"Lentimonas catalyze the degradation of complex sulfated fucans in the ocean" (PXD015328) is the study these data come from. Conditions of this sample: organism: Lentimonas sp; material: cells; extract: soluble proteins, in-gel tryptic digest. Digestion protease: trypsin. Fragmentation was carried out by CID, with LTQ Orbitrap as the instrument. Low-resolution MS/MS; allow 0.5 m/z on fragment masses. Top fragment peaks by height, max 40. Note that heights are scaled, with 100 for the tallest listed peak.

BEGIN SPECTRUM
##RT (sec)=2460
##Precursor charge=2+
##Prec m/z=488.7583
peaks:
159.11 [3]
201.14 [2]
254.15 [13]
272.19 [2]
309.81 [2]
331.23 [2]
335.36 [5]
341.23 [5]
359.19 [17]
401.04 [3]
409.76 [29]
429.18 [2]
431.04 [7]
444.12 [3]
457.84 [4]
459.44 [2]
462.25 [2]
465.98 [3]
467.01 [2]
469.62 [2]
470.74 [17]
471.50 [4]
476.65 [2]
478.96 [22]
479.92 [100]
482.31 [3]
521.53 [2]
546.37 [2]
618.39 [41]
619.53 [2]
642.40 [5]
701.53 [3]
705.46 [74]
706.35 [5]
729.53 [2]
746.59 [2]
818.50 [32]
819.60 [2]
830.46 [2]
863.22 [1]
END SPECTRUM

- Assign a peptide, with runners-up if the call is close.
  GTISPWSTK, probability 0.99

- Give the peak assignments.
    254.15 b3-H2O
  272.19 b3
  335.36 y3
  341.23 b4-H2O
  359.19 b4
  409.76 y7 2+
  479.92 prec-H2O 2+
  618.39 y5
  619.53 y5 iso1
  642.40 b6
  705.46 y6
  706.35 y6 iso1
  818.50 y7
  819.60 y7 iso1
  830.46 b8

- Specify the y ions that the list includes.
  y3, y5, y6 and y7.